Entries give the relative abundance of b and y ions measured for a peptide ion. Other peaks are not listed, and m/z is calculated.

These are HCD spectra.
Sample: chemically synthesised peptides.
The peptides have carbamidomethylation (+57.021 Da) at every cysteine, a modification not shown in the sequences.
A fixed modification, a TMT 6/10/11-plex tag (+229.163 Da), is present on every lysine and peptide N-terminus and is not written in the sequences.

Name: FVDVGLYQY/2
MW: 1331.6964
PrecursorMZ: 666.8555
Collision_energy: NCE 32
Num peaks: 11
182.081 4 y1
310.140 7 y2
377.239 4 b1
473.203 2 y3
476.307 4 b2
591.334 22 b3
690.402 11 b4
747.424 77 b5
860.508 100 b6
1023.571 24 b7
1151.630 2 b8

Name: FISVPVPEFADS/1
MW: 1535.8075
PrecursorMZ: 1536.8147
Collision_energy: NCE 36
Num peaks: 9
221.077 2 y2
377.239 48 b1
439.182 2 y4
490.323 42 b2
577.355 100 b3
665.278 8 y6
676.423 41 b4
773.476 6 b5
872.544 5 b6

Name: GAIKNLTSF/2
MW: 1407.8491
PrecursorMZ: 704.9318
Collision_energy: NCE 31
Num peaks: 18
166.086 1 y1
253.118 3 y2
287.192 5 b1
354.166 2 y3
358.229 11 b2
414.789 13 b4++
471.313 12 b3
471.810 25 b5++
528.352 61 b6++
578.876 100 b7++
622.392 67 b8++
828.571 4 b4
938.551 18 y6
942.614 4 b5
1051.635 8 y7
1055.698 3 b6
1122.672 7 y8
1156.745 2 b7

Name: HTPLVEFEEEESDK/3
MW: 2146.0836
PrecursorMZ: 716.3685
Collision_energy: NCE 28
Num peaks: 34
289.671 4 y3++
339.710 30 b4++
354.192 1 y4++
367.229 7 b1
376.276 46 y1
389.245 29 b5++
418.714 1 y5++
453.766 99 b6++
468.277 29 b2
483.235 1 y6++
491.303 46 y2
527.300 34 b7++
547.756 1 y7++
578.335 100 y3
591.821 54 b8++
621.290 2 y8++
656.343 48 b9++
678.414 26 b4
707.377 74 y4
720.864 38 b10++
777.482 40 b5
785.385 20 b11++
828.901 5 b12++
836.420 41 y5
886.415 2 b13++
906.525 47 b6
965.462 33 y6
1053.593 14 b7
1094.505 14 y7
1182.636 14 b8
1241.573 8 y8
1311.678 6 b9
1370.616 4 y9
1440.721 1 b10

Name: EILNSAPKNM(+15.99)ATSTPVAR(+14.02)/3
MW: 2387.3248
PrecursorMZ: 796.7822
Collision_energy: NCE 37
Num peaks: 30
189.135 69 y1
260.172 5 y2
359.213 88 b1
456.293 31 y4
472.297 59 b2
585.381 45 b3
644.373 25 y6
656.405 34 b8++
699.424 100 b4
713.427 37 b9++
745.420 23 y7
766.427 30 y12++
786.456 50 b5
786.945 8 b10++
801.945 6 y13++
816.457 26 y8
822.463 4 b11++
845.461 5 y14++
857.493 52 b6
872.987 4 b12++
902.483 6 y15++
916.503 3 b13++
954.546 2 b7
959.025 5 y16++
963.493 3 y9
967.027 9 b14++
1015.567 5 y17++
1065.088 4 b16++
1100.606 3 b17++
1531.846 3 y12